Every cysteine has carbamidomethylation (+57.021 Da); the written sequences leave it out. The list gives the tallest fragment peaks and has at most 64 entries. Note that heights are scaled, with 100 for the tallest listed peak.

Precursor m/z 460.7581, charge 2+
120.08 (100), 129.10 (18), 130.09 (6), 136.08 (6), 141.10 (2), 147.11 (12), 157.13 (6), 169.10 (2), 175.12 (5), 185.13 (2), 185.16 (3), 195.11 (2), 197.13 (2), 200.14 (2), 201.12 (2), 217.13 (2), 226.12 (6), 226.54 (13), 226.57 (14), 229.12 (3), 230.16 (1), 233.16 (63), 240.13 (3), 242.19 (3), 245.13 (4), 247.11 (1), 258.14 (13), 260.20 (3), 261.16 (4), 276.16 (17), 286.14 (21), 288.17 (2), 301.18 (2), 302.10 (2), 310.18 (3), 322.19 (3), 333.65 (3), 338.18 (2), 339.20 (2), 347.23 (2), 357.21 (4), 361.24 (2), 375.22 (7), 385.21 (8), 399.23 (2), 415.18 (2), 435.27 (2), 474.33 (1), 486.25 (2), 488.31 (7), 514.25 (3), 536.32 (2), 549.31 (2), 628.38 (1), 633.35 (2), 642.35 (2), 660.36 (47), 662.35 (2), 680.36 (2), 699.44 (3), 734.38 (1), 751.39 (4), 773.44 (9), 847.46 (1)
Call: FIGDLVEK
Reliability: confident, 99%
PTMs: none
Precursor mass error: +0.2 ppm
Protein: Phospho-sugar mutase (CBS1_09450, A0AAE5XD35)
Organism: Fervidobacterium changbaicum
Labelled peaks: 120.08: Imm-F, 129.10: y1-H2O, 130.09: y1-NH3, 147.11: y1, 201.12: DL-CO internal, 229.12: DL internal, 233.16: a2, 258.14: y2-H2O, 261.16: b2, 276.16: y2, 286.14: IGD internal, 357.21: y3-H2O, 375.22: y3, 385.21: GDLV internal, 488.31: y4, 642.35: y6-H2O, 660.36: y6, 773.44: y7

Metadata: The specimen is from Fervidobacterium changbaicum. Experimental condition: strain: CBS-1; genome: CP026721. The peptides come from proteins digested with trypsin. Acquired on Orbitrap Exploris 480.